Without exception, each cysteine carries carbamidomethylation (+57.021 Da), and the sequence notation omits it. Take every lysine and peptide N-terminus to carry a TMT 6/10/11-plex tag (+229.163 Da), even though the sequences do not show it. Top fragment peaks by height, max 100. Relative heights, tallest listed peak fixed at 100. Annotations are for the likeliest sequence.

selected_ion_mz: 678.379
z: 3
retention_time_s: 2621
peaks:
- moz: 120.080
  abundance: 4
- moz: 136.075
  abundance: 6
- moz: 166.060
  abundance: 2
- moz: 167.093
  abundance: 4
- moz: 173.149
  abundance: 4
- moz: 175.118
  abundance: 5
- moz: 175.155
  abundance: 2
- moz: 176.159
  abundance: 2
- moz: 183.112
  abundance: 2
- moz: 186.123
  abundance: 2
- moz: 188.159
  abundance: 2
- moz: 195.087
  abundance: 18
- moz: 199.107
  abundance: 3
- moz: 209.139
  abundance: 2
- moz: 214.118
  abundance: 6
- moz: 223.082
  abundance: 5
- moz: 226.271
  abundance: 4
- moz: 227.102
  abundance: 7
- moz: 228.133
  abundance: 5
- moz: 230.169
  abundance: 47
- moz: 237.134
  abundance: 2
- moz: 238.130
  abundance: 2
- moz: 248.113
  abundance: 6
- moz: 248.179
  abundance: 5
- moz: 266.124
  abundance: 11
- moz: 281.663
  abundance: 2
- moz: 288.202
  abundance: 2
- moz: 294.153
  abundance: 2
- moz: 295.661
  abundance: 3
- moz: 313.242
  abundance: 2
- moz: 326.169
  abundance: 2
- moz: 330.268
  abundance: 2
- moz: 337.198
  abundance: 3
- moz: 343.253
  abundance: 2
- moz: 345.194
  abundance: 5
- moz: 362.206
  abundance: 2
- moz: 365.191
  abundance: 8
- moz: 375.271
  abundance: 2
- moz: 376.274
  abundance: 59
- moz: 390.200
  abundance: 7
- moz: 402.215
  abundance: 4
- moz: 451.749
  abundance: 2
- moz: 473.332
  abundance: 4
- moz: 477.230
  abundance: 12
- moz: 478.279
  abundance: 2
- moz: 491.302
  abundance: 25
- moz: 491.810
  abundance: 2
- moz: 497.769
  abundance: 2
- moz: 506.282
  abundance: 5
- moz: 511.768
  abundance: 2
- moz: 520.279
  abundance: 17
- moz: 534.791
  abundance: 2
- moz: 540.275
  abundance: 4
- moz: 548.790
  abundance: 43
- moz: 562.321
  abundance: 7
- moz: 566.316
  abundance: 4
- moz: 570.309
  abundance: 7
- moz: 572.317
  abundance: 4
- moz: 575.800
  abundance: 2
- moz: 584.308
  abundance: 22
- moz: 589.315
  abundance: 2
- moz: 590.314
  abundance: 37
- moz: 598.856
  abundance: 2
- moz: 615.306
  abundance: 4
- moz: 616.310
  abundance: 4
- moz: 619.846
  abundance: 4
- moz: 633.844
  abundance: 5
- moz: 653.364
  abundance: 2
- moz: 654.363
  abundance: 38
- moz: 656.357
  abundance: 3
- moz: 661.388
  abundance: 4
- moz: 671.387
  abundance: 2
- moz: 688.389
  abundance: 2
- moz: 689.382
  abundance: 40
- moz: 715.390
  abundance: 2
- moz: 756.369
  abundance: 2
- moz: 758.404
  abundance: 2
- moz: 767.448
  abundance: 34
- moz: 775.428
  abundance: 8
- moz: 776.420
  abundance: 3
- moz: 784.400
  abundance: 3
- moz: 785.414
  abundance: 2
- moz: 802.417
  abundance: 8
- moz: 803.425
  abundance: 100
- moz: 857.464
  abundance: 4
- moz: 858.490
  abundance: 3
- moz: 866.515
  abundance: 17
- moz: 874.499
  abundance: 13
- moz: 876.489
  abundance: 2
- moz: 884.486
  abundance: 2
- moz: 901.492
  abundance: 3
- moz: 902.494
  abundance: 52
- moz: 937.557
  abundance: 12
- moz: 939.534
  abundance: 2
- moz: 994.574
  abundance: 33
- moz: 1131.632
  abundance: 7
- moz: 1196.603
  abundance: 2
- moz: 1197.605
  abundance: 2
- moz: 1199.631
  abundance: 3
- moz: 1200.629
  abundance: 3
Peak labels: y1 376.274, y2 491.302, y3 654.363, y4 767.448, y5 866.515, y6 937.557, y7 994.574, y8 1131.632, y8++ 566.316, b1 390.200, b2 477.230, b3 590.314, b4 689.382, b5 803.425, b6 902.494, b7++ 520.279, b8++ 548.790, b9++ 584.308, b10++ 633.844, b5-H2O 785.414, b6-H2O 884.486, b7-NH3++ 511.768, b8-NH3++ 540.275, b9-NH3++ 575.800, a1 362.206, a3 562.321, a4 661.388, a5 775.428, a6 874.499, int HG-CO 167.093, int VN-CO 186.123, int HG 195.087, int VH-CO 209.139, int VN 214.118, int GAV 228.133, int VH 237.134, int HGA 266.124, int VHG 294.153, int VHGA 365.191, imm(Y) 136.075, cleaved tag 230.169
Sequence: CSLVNVHGAVLYDK
How sure: confident
Alternative assignments: -
Explained intensity: 80% | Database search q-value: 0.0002 | Protein match: Interferon-stimulated gene 20 kDa protein (ISG20, Q96AZ6) | Measured neutral mass: 2032.115 Da

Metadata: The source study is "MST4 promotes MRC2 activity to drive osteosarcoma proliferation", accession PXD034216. organism=Homo sapiens. Recorded for this sample: strain: SaOS-2; material: osteosarcoma cells; tmt mix: MST4 overexpression and empty vector control, three replicates each. The protein sample was treated with trypsin for digestion. Precursors were fragmented using HCD; instrument: Orbitrap Fusion.